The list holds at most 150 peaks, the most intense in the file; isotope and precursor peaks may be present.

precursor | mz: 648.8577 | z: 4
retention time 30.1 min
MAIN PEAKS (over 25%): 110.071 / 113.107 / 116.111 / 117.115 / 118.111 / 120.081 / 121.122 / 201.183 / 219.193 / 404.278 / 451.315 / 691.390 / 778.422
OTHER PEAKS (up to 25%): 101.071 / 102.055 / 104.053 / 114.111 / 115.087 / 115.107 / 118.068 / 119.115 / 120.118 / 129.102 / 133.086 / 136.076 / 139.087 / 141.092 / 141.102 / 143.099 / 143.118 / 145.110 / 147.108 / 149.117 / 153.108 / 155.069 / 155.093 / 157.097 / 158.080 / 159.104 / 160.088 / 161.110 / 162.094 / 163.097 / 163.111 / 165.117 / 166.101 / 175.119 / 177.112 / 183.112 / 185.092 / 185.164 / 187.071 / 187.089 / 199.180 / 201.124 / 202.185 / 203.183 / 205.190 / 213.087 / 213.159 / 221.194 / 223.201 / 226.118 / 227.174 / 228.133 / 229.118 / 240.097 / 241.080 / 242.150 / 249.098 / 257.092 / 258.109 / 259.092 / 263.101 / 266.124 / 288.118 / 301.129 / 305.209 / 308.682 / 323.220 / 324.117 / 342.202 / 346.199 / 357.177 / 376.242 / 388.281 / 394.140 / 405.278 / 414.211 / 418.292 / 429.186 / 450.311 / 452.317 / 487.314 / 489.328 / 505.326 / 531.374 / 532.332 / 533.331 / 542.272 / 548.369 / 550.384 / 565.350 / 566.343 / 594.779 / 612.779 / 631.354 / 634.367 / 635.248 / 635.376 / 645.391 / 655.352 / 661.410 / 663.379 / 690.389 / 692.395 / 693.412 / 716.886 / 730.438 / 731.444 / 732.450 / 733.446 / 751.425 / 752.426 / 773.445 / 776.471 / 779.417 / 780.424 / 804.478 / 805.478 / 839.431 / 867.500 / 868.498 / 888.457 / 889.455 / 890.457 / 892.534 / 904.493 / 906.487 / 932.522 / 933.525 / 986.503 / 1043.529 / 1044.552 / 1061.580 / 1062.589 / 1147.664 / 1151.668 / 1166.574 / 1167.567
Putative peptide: (+304.21)-VTEGLQEVILYHQPDDK(+304.21)
Estimated confidence: 99%
Modified residues: an iTRAQ 8-plex tag on the N-terminus and an iTRAQ 8-plex tag on K17 | Chemical formula: C102[13C]14H186N28[15N]2O36 | Calculated monoisotopic mass: 2591.4056 Da | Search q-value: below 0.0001 | Neutral mass: 2591.402 Da
Interpreted peaks: Q immonium 101.071, E immonium 102.055, H immonium 110.071, tag reporter 113.107, tag reporter 114.111, tag reporter 115.107, tag reporter 116.111, tag reporter 117.115, tag reporter 118.111, tag reporter 119.115, tag reporter 120.118, tag reporter 121.122, Y immonium 136.076, internal TEG 288.118, intact tag 305.209, internal EVI 342.202, internal QEV 357.177, b(1)+ 404.278, b(1)+ isotope 405.278, internal LYH 414.211, internal YHQ 429.186, y(1)+ 451.315, y(1)+ isotope 452.317, b(2)-H2O+ 487.314, b(2)+ 505.326, internal LYHQ 542.272, y(2)+ 566.343, b(3)+ 634.367, b(4)+ 691.390, b(4)+ isotope 692.395, y(9)++ 716.886, y(4)+ 778.422, b(5)+ 804.478, b(5)+ isotope 805.478, y(5)-H2O+ 888.457, y(5)-NH3+ 889.455, y(5)-NH3+ isotope 890.457, y(5)+ 906.487, b(6)+ 932.522, b(6)+ isotope 933.525, y(6)+ 1043.529, y(15)++ 1044.552, b(7)+ 1061.580, b(7)+ isotope 1062.589

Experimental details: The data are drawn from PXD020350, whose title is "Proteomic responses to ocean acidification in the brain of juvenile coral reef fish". Sample origin: Acanthochromis polyacanthus. Experimental condition: material: whole brain; time: juvenile, 5 weeks old; extract: protein, tryptic peptides, SCX fractionated; mixed channels: control and elevated CO2 (short-term, long-term, inter-generational) for sensitive and tolerant parental phenotypes. The digesting enzyme was trypsin. The instrument used was Q Exactive HF.